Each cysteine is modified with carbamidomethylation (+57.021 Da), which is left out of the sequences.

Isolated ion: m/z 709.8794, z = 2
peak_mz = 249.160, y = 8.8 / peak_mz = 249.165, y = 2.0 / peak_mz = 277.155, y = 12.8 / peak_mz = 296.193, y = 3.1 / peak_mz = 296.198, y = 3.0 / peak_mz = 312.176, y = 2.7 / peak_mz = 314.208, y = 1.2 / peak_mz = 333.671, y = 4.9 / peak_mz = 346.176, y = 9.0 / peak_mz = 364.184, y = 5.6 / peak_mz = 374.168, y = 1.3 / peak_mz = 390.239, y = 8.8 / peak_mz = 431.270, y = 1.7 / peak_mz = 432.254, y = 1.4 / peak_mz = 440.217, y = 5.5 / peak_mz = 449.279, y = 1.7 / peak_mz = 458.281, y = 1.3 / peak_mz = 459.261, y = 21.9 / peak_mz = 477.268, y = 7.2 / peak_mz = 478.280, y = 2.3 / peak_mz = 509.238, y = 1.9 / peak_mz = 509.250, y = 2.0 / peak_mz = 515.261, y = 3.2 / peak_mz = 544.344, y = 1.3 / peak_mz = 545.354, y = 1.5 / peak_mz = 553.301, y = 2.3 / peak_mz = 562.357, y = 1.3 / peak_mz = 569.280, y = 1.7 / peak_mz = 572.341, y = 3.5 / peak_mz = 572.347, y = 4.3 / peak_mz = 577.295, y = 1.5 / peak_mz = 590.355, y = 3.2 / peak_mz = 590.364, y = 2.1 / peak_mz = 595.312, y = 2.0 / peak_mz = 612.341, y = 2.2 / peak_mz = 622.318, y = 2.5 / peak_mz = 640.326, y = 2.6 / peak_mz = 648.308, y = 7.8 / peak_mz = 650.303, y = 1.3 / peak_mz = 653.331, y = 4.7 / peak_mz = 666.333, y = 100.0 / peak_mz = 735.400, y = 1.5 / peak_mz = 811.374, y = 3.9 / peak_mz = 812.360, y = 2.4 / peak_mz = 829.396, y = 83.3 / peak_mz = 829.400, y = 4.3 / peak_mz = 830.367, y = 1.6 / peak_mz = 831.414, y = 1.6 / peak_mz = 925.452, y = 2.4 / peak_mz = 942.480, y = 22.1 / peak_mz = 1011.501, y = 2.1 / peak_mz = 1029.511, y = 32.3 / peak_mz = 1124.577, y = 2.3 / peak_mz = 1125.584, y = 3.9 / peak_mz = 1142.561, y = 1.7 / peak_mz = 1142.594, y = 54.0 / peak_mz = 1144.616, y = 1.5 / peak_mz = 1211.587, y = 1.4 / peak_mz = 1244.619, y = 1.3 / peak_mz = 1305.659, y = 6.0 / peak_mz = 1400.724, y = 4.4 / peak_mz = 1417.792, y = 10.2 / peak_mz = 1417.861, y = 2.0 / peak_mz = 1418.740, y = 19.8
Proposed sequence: IYLSIYPQEHR
How sure: near certain, 99%
Formula: C66H99N17O18
Theoretical neutral mass: 1417.7354 Da
Mass error: +6.2 ppm
Intensity explained: 83%
Cleavages seen: 9 of 10
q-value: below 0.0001
Protein match: Ribosome-binding factor A (rbfA, A0A3M7TGP9)
Location: 50-60
Precursor neutral mass: 1417.744 Da
Order not shown by the fragments: Q8-E9
Explained peaks:
ion	m/z
a2	249.160
b2	277.155
int(LSI-H2O)	296.198
y2	312.176
int(LSI)	314.208
y5++	333.671
int(YLS-H2O)	346.176
int(YLS)	364.184
b3	390.239
a4	449.279
b4-H2O	459.261
b4	477.268
y8++	515.261
a5	562.357
y4	569.280
b5-H2O	572.347
b5	590.355
y10++	653.331
y5	666.333
b6-H2O	735.400
y6-NH3	812.360
y6	829.396
y7-NH3	925.452
y7	942.480
y8-H2O	1011.501
y8	1029.511
y9-H2O	1124.577
y9	1142.594
b10	1244.619
y10	1305.659
p	1418.740

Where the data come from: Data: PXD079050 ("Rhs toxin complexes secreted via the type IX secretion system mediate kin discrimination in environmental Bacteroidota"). Sample from Chryseobacterium nematophagum. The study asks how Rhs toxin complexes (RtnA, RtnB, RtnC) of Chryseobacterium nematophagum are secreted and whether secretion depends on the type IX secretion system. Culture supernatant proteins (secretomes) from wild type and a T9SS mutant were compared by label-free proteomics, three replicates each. The sample: material: culture supernatant (secreted proteins); time: overnight culture; extract: TCA precipitation. The peptides result from digestion with trypsin. For these measurements the instrument was timsTOF HT.